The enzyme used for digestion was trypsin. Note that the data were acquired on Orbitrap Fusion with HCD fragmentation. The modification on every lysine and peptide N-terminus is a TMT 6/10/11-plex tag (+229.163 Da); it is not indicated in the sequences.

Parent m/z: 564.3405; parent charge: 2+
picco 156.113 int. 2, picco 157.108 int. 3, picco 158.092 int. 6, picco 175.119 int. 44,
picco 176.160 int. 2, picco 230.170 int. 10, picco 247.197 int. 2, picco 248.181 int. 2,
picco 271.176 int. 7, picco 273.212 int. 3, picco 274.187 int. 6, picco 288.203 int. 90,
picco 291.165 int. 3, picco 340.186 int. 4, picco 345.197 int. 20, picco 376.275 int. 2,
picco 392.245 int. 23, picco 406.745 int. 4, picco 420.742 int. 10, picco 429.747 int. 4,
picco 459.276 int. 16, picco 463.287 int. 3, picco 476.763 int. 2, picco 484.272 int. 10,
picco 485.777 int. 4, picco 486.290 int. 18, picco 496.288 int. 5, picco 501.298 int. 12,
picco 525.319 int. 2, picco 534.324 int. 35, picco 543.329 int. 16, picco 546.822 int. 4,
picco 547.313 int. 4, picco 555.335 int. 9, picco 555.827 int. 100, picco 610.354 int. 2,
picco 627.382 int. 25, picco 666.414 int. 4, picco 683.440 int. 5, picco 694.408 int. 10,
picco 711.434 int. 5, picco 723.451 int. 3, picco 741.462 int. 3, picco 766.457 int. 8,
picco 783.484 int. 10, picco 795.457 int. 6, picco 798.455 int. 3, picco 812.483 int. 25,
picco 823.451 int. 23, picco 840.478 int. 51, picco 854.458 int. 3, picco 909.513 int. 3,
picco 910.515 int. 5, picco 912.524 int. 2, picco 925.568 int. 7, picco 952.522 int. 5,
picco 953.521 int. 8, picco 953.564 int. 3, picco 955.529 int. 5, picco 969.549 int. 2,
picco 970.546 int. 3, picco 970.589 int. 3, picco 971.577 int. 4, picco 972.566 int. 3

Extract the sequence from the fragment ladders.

Precursor record: m/z 564.3405 | charge 2+ | neutral mass 1126.666 Da.

Start at 19.018 (water plus a proton) and follow the y series from the C-terminus:
y1 175.119: +156.101 = R
y2 288.203: +113.084 = L/I
y ion 627.382: +339.179 = a gap that this step does not resolve
y ion 783.484: +156.102 = R
Intact peptide (MH+) less the final y ion: 344.19 = D with the terminal +229.16

b series, read from the N-terminus, beginning at a proton (1.007):
b1 345.197: +344.190 = D with the terminal +229.16
b2 501.298: +156.101 = R
b4 711.434: +210.136 = perhaps L/I + P (order unknown)
b5 840.478: +129.044 = E
b6 953.564: +113.086 = L/I
MH+ less water exceeds the last b ion by 156.10, corresponding to R

The steps fix DR[gap 210.136]ELR, where a mass stands for residues that they leave open. Any L could be I.

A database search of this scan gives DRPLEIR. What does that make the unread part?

210.136 Da is PL, whose residues add up to 210.137.
Total: 1126.666 Da calculated, 1126.666 Da from the precursor.

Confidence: probable
Peak identities: y1-H2O at 157.108; y1-NH3 at 158.092; y1 at 175.119; whole tag at 230.170; y2-NH3 at 271.176; y2 at 288.203; internal PLE at 340.186; b1 at 345.197; y6²⁺ at 392.245; b5²⁺ at 420.742; b2-NH3 at 484.272; internal RPLE at 496.288; b2 at 501.298; p-H2O²⁺ at 555.335; p-NH3²⁺ at 555.827; y5-NH3 at 610.354; y5 at 627.382; a4 at 683.440; b4-NH3 at 694.408; b4 at 711.434; y6-NH3 at 766.457; y6 at 783.484; a5 at 812.483; b5-NH3 at 823.451; b5 at 840.478; a6 at 925.568; b6 at 953.564